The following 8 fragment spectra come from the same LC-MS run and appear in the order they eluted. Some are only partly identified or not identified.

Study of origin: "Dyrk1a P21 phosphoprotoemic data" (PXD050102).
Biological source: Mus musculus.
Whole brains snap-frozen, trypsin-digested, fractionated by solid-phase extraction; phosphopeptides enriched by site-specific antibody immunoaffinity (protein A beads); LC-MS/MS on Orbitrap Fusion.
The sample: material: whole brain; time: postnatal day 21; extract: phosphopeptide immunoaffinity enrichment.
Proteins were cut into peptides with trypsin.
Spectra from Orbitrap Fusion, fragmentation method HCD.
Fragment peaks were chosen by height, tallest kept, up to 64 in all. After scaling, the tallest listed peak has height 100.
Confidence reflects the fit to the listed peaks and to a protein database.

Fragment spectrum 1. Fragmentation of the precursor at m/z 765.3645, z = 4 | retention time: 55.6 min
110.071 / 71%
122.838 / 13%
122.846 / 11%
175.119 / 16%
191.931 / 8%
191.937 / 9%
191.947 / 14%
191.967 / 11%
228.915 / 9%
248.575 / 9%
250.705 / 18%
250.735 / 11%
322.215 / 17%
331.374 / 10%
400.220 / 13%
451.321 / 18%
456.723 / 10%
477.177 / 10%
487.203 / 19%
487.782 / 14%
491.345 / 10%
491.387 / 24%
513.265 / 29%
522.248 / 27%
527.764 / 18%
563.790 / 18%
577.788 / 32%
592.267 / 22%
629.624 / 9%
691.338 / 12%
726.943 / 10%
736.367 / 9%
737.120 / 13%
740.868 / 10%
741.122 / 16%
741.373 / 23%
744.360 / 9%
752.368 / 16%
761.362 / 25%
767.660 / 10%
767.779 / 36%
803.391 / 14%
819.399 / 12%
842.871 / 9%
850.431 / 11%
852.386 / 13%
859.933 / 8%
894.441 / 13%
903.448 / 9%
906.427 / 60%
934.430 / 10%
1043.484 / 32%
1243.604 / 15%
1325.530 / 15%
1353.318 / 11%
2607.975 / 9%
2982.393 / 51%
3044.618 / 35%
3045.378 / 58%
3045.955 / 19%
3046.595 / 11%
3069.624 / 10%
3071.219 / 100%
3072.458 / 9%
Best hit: (tmtpro)-RLS(ph)TTEPSDDDTISLHSQVSESNR
Reliability: fairly high, 85%
What each peak is: immonium H 110.071; y8 906.427; y9 1043.484; y9++ 522.248; parent-H3PO4++++ 2nd isotope 741.373; y5 592.267; b6-H2O++ 527.764; b3-H3PO4++ 322.215; parent-H3PO4++++ isotope 741.122; y1 175.119; b11-H3PO4++ 752.368; y11 1243.604; b6-H3PO4++ 487.782; y7 819.399; y6 691.338; parent-H3PO4++++ 740.868; b12-H2O++ 842.871

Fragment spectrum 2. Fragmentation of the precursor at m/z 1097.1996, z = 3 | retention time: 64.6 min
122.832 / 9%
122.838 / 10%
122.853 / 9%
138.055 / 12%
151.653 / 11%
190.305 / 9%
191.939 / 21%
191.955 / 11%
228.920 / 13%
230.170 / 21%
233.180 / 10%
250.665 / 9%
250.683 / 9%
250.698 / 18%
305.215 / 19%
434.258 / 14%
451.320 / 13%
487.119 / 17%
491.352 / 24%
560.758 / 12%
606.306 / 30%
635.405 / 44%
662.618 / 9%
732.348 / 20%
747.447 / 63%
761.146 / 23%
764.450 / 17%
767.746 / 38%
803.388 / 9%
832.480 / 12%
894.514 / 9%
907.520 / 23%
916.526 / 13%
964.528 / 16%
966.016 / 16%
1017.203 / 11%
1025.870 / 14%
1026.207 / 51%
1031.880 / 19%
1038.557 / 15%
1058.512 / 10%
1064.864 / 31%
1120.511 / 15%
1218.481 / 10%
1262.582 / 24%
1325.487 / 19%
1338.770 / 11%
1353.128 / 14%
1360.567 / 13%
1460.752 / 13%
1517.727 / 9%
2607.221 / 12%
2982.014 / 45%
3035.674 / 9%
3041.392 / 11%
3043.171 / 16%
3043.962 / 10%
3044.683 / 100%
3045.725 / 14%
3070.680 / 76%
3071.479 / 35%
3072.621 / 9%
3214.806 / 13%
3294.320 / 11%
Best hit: (tmtpro)-EGDGS(ph)ATTDAAPATS(ph)PK(tmtpro)AEEPSK(tmtpro)
Reliability: medium, 70%
Runners-up: (tmtpro)-EGDGSAT(ph)TDAAPATS(ph)PK(tmtpro)AEEPSK(tmtpro) (very low, 10%); (tmtpro)-EGDGSATT(ph)DAAPATS(ph)PK(tmtpro)AEEPSK(tmtpro) (very low, 10%); (tmtpro)-EGDGS(ph)ATTDAAPAT(ph)SPK(tmtpro)AEEPSK(tmtpro) (very low, 5%)
The peaks do not settle the modification site.
What each peak is, taking the likeliest candidate: y8++ 747.447; y3 635.405; b3 606.306; b11-H3PO4 1262.582; b5-H3PO4 732.348; whole tag 305.215; y4 764.450; y6 964.528; b9-H3PO4 1120.511; b1 434.258; y12-H3PO4++ 916.526; y1 451.320; b11 1360.567; y10-H3PO4++ 832.480; b9 1218.481; b6-H3PO4 803.388

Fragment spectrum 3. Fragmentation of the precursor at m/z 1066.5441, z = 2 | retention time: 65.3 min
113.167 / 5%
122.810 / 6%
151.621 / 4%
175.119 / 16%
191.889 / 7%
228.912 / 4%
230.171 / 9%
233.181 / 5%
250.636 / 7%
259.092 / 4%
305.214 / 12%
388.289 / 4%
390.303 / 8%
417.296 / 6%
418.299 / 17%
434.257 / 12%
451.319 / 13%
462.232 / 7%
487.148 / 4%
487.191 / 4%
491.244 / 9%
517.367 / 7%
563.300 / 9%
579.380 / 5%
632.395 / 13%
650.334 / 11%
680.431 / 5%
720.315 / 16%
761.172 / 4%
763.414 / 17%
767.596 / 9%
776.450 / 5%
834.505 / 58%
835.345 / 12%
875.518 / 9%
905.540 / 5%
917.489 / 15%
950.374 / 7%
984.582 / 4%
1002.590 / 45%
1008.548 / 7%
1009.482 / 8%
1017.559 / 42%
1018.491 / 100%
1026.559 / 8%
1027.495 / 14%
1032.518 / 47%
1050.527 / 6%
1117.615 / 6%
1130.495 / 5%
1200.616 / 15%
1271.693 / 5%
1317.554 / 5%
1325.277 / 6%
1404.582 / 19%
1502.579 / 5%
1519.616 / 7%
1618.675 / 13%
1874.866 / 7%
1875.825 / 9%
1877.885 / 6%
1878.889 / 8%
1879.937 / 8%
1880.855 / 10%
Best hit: (tmtpro)-EESLAT(ph)DPAPGTQK(tmtpro)
Reliability: high, 99%
What each peak is: y5 834.505; b7-H3PO4 1032.518; y7 1002.590; parent-H3PO4++ 1017.559; b4 763.414; b6-H3PO4 917.489; b9-H3PO4 1200.616; y1 451.319; b1 434.257; whole tag 305.214; b3 650.334; b2 563.300; y8 1117.615; b7 1130.495; y10-H3PO4 1271.693; y6 905.540; y2 579.380; y3 680.431; y7-H2O 984.582

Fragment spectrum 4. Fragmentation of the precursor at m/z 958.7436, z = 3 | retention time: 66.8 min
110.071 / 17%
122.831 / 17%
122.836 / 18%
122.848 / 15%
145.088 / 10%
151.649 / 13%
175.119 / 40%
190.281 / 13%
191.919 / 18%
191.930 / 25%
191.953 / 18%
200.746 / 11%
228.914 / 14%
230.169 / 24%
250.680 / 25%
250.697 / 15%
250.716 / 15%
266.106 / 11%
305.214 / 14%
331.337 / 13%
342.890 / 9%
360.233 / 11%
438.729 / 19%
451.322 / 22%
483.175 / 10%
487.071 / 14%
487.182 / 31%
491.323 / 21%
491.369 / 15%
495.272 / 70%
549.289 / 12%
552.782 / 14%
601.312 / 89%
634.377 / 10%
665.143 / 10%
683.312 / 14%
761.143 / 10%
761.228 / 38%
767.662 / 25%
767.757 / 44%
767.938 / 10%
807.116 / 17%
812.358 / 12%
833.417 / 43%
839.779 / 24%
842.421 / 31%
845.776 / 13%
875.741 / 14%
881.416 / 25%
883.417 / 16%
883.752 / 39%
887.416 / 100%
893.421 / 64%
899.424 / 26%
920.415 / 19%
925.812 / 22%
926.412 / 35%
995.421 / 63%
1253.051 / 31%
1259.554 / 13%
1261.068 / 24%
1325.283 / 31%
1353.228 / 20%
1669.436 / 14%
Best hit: (tmtpro)-SMC(cam)ENS(ph)PQTSS(ph)PDLSSEELRR
Reliability: medium, 70%
Runners-up: (tmtpro)-SMC(cam)ENS(ph)PQTS(ph)SPDLSSEELRR (very low, 10%); (tmtpro)-SMC(cam)ENS(ph)PQT(ph)SSPDLSSEELRR (very low, 5%)
The peaks do not settle the modification site.
What each peak is, taking the likeliest candidate: y10++ 601.312; y8++ 495.272; b6-H3PO4 995.421; y1 175.119; b5 926.412; y15-H3PO4++ 842.421; y7++ 438.729; y9++ 552.782; whole tag 305.214; b3 683.312; b4 812.358

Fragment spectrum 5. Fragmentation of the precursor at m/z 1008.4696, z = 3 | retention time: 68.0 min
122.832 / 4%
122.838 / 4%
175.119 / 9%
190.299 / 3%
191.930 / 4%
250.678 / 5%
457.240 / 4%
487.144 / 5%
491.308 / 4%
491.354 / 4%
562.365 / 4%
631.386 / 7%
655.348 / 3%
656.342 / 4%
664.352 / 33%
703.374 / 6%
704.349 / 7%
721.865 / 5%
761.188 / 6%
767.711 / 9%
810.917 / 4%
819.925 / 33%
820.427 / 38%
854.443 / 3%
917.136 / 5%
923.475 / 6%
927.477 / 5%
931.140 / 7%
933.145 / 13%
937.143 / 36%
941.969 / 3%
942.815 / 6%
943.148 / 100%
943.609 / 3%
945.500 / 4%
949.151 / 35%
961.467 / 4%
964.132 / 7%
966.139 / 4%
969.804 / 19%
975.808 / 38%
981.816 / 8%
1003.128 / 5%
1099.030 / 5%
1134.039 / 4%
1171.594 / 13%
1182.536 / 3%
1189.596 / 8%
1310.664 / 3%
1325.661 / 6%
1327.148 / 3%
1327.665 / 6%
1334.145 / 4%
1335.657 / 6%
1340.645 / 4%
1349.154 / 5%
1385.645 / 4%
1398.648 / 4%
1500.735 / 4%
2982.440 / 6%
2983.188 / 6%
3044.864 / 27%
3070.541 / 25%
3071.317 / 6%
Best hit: (tmtpro)-TRS(ph)WESSS(ph)PVDRPELEAASPTTR
Reliability: medium, 70%
Runners-up: (tmtpro)-TRSWESS(ph)S(ph)PVDRPELEAASPTTR (very low, 5%); (tmtpro)-TRSWES(ph)SS(ph)PVDRPELEAASPTTR (very low, 5%)
The peaks do not settle the modification site.
What each peak is, taking the likeliest candidate: parent-H3PO4+++ 975.808; y15++ isotope 820.427; y15++ 819.925; y12++ 664.352; y11 1171.594; y1 175.119; b3-H3PO4 631.386; y7 703.374; y13++ 721.865; y20-H3PO4++ 1099.030; b2 562.365; y4-NH3 457.240; y9 945.500; y15-H2O++ 810.917; y21-H3PO4++ 1182.536; y12-H2O++ 655.348; y12-NH3 1310.664; y16-H3PO4++ 854.443

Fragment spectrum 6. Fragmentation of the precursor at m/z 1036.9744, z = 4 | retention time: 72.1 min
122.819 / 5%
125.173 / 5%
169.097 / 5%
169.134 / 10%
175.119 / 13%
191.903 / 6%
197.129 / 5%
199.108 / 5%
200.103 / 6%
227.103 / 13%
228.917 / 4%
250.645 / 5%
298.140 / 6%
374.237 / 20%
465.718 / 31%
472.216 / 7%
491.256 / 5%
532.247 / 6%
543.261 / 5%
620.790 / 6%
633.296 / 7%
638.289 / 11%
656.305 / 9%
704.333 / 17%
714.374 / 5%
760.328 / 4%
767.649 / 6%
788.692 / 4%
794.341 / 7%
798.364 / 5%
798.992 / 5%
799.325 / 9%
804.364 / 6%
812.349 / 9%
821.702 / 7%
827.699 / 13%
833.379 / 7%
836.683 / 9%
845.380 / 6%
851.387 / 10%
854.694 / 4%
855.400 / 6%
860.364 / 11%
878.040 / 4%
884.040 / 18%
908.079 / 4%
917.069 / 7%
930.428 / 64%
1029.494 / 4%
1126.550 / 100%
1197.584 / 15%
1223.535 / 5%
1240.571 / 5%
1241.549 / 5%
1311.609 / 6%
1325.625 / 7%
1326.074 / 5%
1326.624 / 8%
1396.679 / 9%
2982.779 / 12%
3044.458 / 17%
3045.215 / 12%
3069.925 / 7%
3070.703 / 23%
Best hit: (tmtpro)-S(ph)PSSS(ph)PSSSAPEPQHSEHNLAAVAQAPVPEATGGAGDR
Reliability: low, 50%
Runners-up: (tmtpro)-S(ph)PS(ph)SSPSSSAPEPQHSEHNLAAVAQAPVPEATGGAGDR (very low, 20%); (tmtpro)-S(ph)PSS(ph)SPSSSAPEPQHSEHNLAAVAQAPVPEATGGAGDR (very low, 20%)
The peaks do not settle the modification site.
What each peak is, taking the likeliest candidate: y12 1126.550; y10 930.428; y10++ 465.718; b22+++ 884.040; y8 704.333; y13 1197.584; y1 175.119; int. PE 227.103; b3-H2O 638.289; b21+++ 860.364; int. PV-CO 169.134; b3 656.305; y15 1396.679; b20+++ 836.683; b5-H3PO4 812.349; b19+++ isotope 799.325; y7 633.296; y9 833.379; b1 472.216; b23+++ 917.069; int. APE 298.140; int. AQ 200.103; y6 532.247; b19+++ 798.992; int. AP 169.097; b10-H3PO4 1241.549; int. PV 197.129; int. PE-CO 199.108; y11 1029.494

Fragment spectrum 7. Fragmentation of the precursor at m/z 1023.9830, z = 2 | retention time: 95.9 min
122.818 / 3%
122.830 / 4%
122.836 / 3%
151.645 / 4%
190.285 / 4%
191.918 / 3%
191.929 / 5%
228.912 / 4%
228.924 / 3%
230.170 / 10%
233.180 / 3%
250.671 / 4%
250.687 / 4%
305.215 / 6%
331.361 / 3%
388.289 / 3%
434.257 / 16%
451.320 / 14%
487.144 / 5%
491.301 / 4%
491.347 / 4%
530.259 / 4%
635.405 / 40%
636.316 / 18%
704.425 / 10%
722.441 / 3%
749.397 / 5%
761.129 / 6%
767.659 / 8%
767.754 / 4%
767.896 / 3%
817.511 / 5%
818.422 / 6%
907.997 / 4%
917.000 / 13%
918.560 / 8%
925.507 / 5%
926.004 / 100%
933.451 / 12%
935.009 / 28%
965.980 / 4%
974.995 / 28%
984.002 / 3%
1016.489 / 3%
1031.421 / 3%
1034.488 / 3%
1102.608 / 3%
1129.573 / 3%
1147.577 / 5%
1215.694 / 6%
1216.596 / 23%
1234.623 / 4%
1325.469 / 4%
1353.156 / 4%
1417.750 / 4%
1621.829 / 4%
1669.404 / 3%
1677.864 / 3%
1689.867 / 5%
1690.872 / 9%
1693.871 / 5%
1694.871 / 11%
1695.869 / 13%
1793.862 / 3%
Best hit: (tmtpro)-ESDLS(ph)DTLS(ph)PSK(tmtpro)
Reliability: high, 99%
What each peak is: y3 635.405; parent-H3PO4++ 974.995; b3 636.316; b1 434.257; y1 451.320; b6-H3PO4 933.451; y4-H3PO4 704.425; y6-H3PO4 918.560; whole tag 305.215; b5-H3PO4 818.422; b4 749.397; y5-H3PO4 817.511; b8-H3PO4 1147.577; b7-H3PO4 1034.488; b6 1031.421

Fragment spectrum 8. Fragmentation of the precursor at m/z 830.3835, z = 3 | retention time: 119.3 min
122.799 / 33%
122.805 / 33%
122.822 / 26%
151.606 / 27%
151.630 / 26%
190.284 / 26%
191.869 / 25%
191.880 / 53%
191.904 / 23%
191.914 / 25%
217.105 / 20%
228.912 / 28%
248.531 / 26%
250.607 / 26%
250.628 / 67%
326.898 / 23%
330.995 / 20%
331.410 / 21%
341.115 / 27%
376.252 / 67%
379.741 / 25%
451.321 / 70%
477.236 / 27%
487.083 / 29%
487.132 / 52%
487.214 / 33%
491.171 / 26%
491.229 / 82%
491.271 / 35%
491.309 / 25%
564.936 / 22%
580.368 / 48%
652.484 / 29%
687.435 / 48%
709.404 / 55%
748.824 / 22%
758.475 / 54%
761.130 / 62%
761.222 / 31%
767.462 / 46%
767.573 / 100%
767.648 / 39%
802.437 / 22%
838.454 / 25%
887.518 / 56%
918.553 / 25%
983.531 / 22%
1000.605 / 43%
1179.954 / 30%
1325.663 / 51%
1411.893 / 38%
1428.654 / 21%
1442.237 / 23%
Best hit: (tmtpro)-APTLAELDS(ph)SDS(ph)EEEK(tmtpro)
Reliability: very low, 35%
Runners-up: (tmtpro)-APTLAELDS(ph)S(ph)DSEEEK(tmtpro) (very low, 35%); (tmtpro)-APTLAELDSS(ph)DS(ph)EEEK(tmtpro) (very low, 25%)
The peaks do not settle the modification site.
What each peak is, taking the likeliest candidate: y1 451.321; b1 376.252; b6 887.518; y3 709.404; b5 758.475; b4 687.435; y2 580.368; b7 1000.605; y4 838.454